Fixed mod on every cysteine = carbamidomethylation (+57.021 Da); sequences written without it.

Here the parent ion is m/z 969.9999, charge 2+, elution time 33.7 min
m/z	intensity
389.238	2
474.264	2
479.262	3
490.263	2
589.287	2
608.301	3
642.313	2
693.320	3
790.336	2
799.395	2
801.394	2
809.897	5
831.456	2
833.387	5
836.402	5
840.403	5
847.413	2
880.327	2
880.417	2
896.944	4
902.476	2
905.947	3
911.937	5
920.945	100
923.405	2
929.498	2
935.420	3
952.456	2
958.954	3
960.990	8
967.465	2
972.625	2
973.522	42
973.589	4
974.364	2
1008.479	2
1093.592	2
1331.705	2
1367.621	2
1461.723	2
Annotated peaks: y3 = 389.238 | y7 = 831.456 | y9 = 1093.592 | y11 = 1331.705 | b4 = 479.262 | b5 = 608.301 | b14(2+) = 840.403 | b15(2+) = 896.944 | b10-H2O(2+) = 589.287 | p-H2O(2+) = 960.990
Best match: HELVEHTYVSNLQEIK [fairly confident, 90%]
PTMs: none
Elemental formula: C86H135N23O28
Mass error: +0.3 ppm
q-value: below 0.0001
Observed mass: 1937.985 Da

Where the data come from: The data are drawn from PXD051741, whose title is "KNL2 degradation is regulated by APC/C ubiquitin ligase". The sample analysed here came from Arabidopsis thaliana. The digest was prepared with trypsin. The instrument used was maXis.